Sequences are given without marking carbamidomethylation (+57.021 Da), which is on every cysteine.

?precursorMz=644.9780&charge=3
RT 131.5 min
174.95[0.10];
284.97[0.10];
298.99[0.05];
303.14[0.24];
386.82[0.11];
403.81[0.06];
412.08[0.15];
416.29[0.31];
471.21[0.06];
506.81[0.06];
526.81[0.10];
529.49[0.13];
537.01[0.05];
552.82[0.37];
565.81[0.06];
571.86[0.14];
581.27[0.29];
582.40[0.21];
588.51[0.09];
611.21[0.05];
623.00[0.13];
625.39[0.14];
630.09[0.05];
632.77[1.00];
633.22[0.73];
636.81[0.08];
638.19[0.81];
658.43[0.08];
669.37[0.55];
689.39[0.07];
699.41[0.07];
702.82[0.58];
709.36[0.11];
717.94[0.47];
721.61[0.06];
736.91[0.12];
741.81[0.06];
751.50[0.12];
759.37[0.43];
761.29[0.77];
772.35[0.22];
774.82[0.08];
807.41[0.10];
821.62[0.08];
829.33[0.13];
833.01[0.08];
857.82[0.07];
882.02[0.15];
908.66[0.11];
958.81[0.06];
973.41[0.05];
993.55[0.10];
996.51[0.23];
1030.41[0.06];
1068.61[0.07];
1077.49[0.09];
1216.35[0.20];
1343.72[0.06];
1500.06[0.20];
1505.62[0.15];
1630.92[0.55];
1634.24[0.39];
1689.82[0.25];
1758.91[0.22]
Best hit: GIQLSGICCTANEILQR - firm, 99%
PTMs: only the fixed ones
Molecular formula: C79H137N25O27S2
Calculated monoisotopic mass: 1931.9557 Da
Precursor error: -22.5 ppm
Share of listed intensity explained: 61%
Cleavages seen: 13 of 16
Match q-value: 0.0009
Protein match: Carbon monoxide dehydrogenase (cdhA1, A0A975BHE3)
Position in protein: 315-331
Organism: Desulfonema magnum
Order taken from the database: G1-I2, C9-A11
Ion assignments: 174.95 y1+, 298.99 b3+, 303.14 y2+, 386.82 y6++, 412.08 b4+, 416.29 y3+, 471.21 a5+, 529.49 y4+, 537.01 b10-H2O++, 552.82 y9++, 581.27 b11++, 632.77 y10++, 638.19 b12++, 658.43 y5+, 669.37 b7+, 689.39 y11++, 702.82 b13++, 717.94 y12++, 759.37 b14++, 761.29 y13++, 772.35 y6+, 829.33 b8+, 882.02 y15++, 1630.92 b15+, 1758.91 b16+

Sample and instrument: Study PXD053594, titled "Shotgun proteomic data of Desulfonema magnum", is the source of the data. The sample was sourced from Desulfonema magnum str. Montpellier. Proteins were cut into peptides with trypsin. The peptides were measured on Bruker Daltonics amaZon series. Fragment masses are of low resolution, good to about 0.5 m/z.